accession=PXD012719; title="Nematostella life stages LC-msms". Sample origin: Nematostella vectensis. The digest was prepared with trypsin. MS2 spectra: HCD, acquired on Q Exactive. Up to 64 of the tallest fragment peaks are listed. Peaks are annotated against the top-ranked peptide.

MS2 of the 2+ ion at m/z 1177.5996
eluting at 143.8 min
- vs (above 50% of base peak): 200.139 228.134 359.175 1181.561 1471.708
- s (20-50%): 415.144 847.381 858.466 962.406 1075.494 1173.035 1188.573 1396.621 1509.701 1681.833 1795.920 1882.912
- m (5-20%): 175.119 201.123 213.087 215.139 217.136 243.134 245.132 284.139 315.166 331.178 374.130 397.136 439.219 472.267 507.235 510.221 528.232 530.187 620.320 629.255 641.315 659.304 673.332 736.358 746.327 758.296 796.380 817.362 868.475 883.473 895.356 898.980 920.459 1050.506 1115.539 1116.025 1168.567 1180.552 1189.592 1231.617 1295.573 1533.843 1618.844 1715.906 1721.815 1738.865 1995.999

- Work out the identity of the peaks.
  {"y3": 439.219, "y5": 659.304, "y6": 746.327, "y7": 847.381, "y8": 962.406, "y9": 1075.494, "y10": 1188.573, "y12": 1471.708, "y12(2+)": 736.358, "y14": 1681.833, "y15": 1738.865, "y17": 1882.912, "y18": 1995.999, "b2": 228.134, "b3": 359.175, "b4": 472.267, "b7": 673.332, "b9": 883.473, "y15-17": 1721.815, "a2": 200.139, "a3": 331.178, "precursor-18(2+)": 1168.567, "internal LS": 201.123, "internal IM-28": 217.136, "internal IM": 245.132, "internal PW": 284.139, "internal LSGG": 315.166}

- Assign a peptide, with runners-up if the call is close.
  #1 NIMLSGGPLPWILDTSGYYEK (0.90)